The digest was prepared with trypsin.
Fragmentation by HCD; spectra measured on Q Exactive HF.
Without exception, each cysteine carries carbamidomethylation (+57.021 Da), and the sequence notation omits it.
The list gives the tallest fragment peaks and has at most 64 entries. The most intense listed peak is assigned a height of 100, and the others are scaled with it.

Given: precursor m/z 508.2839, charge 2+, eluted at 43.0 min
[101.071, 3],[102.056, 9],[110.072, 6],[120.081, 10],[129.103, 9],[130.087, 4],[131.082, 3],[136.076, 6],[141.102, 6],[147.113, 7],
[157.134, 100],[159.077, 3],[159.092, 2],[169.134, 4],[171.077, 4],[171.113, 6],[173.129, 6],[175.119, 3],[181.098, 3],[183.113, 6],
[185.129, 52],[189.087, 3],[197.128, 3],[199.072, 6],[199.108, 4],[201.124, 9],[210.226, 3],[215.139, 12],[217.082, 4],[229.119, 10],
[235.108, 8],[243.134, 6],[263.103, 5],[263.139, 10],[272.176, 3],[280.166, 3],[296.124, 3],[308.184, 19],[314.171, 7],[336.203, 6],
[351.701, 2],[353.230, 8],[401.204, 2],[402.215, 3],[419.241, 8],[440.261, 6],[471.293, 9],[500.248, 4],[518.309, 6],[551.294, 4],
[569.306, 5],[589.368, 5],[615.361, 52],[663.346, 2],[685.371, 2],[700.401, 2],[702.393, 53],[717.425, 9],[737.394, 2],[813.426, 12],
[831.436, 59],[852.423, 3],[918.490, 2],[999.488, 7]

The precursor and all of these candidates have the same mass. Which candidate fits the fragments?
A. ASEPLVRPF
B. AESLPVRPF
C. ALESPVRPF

The answer is C.

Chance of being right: 0.99
Fragment assignments: y2+ (263.139) | y3+ (419.241) | y4+ (518.309) | y5+ (615.361) | y5++ (308.184) | y6+ (702.393) | y6++ (351.701) | y7+ (831.436) | b2+ (185.129) | b3+ (314.171) | b4+ (401.204) | y3-NH3+ (402.215) | y6-NH3+ (685.371) | y7-H2O+ (813.426) | a2+ (157.134) | internal PV-CO (169.134) | internal ES-CO (189.087) | internal PV (197.128) | internal ES-H2O (199.072) | internal LE-CO (215.139) | internal ES (217.082) | internal LE (243.134) | internal PVR (353.230) | internal SPVR (440.261) | imm. E (102.056) | imm. F (120.081)